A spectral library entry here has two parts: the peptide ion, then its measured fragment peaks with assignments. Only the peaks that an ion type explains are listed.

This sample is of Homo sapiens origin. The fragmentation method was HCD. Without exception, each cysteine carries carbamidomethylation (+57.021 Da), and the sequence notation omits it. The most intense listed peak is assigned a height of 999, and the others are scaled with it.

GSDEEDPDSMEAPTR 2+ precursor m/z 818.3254
127.0501: 23 b2-H2O
175.1186: 27 y1
213.0868: 27 internal DP
217.0811: 35 internal DE-CO
242.0767: 94 b3-H2O
245.0767: 170 internal DE
260.0875: 63 b3
356.1087: 65 internal DEE-H2O
356.1935: 19 y3-NH3
361.1345: 44 a4
371.1192: 66 b4-H2O
373.2191: 258 y3
374.1197: 73 internal DEE
389.1304: 78 b4
444.2561: 204 y4
489.1464: 41 internal DEED
500.1636: 54 b5-H2O
502.2273: 53 y9++
518.1717: 41 b5
560.2037: 21 internal PDSME
573.2984: 119 y5
615.1898: 64 b6-H2O
633.1979: 65 b6
704.3389: 73 y6
791.3704: 186 y7
906.3986: 65 y8
985.4394: 20 y9-H2O
1003.4498: 999 y9
1118.4767: 271 y10
1192.3973: 18 b11
1247.5212: 124 y11
Reliability: very high, 99%

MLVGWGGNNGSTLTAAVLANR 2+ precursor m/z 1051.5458
159.0919: 236 immonium W
175.1193: 616 y1
217.1372: 564 a2
244.1086: 111 internal GW
245.1320: 383 b2
289.1627: 193 y2
301.1302: 112 internal GWG
343.1770: 108 y3-NH3
360.1994: 324 y3
401.2213: 156 b4
473.2840: 516 y4
572.3525: 187 y5
643.3901: 340 y6
714.4277: 370 y7
815.4749: 502 y8
928.5578: 243 y9
1029.6108: 253 y10
1116.6392: 263 y11
1173.6582: 506 y12
1287.7050: 336 y13
1401.7587: 158 y14
1458.7648: 259 y15
1498.7576: 198 y16-NH3
1515.7875: 999 y16
1758.8894: 234 y18
Reliability: very high, 99%

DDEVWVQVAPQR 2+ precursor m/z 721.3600
159.0918: 103 immonium W
175.1199: 977 y1
203.0683: 122 a2
229.1194: 181 internal EV
231.0629: 498 b2
286.1535: 155 y2-NH3
342.0943: 141 b3-H2O
360.1067: 581 b3
400.2319: 999 y3
471.2714: 860 y4
570.3420: 169 y5
645.2526: 164 b5
681.3713: 156 y6-NH3
698.3978: 799 y6
797.4658: 535 y7
983.5393: 878 y8
Reliability: very high, 99%

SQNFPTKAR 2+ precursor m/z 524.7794
120.0806: 55 immonium F
175.1185: 83 y1
188.1027: 33 a2
199.0710: 62 b2-NH3
216.0975: 552 b2
243.1097: 27 internal QN
246.1560: 43 y2
286.6786: 72 y5++
313.1135: 100 b3-NH3
327.2014: 23 internal PTK
330.1400: 260 b3
360.2134: 20 y6++
374.2502: 28 y3
417.2343: 51 y7++
449.2134: 38 a4
472.2583: 38 y8-H2O++
472.7515: 87 y8-NH3++
475.2989: 55 y4
477.2086: 36 b4
481.2664: 21 y8++
516.2675: 57 p-NH3++
554.3412: 25 y5-H2O
555.3226: 40 y5-NH3
572.3505: 999 y5
719.4179: 256 y6
816.4350: 120 y7-NH3
833.4609: 629 y7
944.4847: 22 y8-NH3
Reliability: very high, 99%